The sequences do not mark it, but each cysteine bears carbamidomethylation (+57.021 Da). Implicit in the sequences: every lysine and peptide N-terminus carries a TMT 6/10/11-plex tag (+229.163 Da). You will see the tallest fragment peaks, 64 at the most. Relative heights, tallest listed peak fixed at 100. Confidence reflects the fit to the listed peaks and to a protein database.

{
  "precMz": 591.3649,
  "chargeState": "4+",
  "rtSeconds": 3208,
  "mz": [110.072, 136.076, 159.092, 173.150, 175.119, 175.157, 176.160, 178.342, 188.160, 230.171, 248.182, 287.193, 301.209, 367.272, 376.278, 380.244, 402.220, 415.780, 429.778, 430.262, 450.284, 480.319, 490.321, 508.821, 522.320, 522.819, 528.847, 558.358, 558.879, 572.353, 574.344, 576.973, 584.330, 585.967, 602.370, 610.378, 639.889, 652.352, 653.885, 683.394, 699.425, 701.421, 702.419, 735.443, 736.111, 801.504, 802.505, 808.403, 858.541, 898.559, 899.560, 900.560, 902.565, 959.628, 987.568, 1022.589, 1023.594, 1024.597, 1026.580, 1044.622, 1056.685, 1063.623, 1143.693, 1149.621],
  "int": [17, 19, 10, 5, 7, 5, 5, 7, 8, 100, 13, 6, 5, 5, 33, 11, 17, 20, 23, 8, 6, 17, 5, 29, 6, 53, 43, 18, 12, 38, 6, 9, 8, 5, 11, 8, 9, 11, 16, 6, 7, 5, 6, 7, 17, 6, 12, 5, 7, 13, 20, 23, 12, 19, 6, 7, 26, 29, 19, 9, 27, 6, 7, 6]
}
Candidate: GDKVWVYPPEKK
P(correct): 0.99
PTMs: only the fixed ones | Calculated monoisotopic mass: 2361.4232 Da | Precursor mass error: +3.1 ppm | Cleavages seen: 10 of 11 | From protein: Hemopexin (HPX, P02790) | Residues the ladder does not order: P9-E10
Fragment matches: 136.076 is imm(Y) | 159.092 is imm(W) | 230.171 is cleaved tag | 287.193 is b1 | 367.272 is y2^2 | 376.278 is y1 | 380.244 is b3^2 | 402.220 is b2 | 429.778 is b4^2 | 480.319 is y4^2 | 522.819 is b5^2 | 528.847 is y5^2 | 572.353 is b6^2 | 610.378 is y6^2 | 653.885 is b7^2 | 858.541 is b4 | 959.628 is y4 | 1044.622 is b5 | 1056.685 is y5 | 1143.693 is b6

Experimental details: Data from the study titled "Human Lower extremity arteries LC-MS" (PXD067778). The sample comes from Homo sapiens. Sample conditions: material: lower extremity artery. Protein cleavage by trypsin. Note that the data were acquired on TripleTOF 5600 with HCD fragmentation.